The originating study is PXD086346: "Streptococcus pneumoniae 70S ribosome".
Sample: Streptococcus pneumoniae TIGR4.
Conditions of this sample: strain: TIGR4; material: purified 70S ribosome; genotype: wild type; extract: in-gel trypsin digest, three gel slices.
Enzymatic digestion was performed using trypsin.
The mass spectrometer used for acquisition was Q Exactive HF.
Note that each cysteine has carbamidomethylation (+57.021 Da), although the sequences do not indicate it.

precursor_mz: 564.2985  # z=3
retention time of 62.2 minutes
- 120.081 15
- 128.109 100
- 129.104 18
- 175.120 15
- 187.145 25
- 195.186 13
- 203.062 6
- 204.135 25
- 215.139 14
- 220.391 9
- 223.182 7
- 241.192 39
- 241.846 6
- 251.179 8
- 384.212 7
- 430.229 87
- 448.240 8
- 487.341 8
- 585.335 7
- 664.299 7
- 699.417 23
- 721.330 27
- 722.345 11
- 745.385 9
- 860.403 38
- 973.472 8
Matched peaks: 721.330 (y6) | 187.145 (a2) | 175.120 (y1) | 215.139 (b2) | 448.240 (y3) | 664.299 (y5)
Interpretation: TILVTGAGGSIGSEICR, 90%
Elemental formula: C70H123N21O25S; Monoisotopic mass: 1689.8720 Da; Intensity explained: 18%; Species: Streptococcus pneumoniae